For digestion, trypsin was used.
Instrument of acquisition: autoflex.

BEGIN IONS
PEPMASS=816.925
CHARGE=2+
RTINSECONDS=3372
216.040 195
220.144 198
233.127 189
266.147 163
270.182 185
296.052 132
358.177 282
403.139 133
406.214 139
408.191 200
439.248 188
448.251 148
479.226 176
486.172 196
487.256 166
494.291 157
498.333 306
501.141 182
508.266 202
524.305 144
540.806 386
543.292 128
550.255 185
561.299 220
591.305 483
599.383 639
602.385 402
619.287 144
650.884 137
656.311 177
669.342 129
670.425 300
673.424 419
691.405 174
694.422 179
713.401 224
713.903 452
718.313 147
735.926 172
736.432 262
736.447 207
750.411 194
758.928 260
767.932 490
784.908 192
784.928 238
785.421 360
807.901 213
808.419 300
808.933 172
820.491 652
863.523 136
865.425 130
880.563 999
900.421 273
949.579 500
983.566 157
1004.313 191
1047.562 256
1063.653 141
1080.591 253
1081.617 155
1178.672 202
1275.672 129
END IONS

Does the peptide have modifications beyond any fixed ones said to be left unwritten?
Yes, the peptide is modified: oxidation on M1 and phosphorylation on S6.

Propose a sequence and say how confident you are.
M[Oxidation]PLDLS[Phospho]PLATPIIR (confidence 99%)

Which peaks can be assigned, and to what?
b3 358.18, y5 599.38, y6 670.43, y13-H3PO4(2+) 694.42, precursor-H3PO4(2+) 767.93, precursor-CH4SO(2+) 784.93, precursor-NH3(2+) 808.42, y8 880.56, y9-H3PO4 949.58, y9 1047.56, y11 1275.67